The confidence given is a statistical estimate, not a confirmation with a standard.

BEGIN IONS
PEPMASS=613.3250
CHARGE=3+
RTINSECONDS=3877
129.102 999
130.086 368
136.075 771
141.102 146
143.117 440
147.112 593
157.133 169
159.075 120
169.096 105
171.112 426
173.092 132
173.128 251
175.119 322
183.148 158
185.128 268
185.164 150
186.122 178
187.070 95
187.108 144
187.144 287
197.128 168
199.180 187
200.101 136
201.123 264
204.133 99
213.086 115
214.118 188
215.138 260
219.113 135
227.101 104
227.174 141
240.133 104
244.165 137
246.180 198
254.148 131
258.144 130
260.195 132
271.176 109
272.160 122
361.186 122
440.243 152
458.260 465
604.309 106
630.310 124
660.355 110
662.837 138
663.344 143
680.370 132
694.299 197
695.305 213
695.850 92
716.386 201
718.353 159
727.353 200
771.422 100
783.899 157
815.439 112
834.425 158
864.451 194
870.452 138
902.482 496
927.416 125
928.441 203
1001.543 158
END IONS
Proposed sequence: no peptide assigned
Precursor neutral mass: 1836.953 Da

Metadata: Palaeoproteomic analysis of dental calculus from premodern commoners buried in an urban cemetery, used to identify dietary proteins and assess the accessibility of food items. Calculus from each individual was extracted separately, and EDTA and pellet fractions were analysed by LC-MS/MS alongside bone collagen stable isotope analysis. Sample conditions: organism: Homo sapiens; material: dental calculus (archaeological). Digestion enzyme: trypsin. Acquired on Q Exactive Plus with HCD.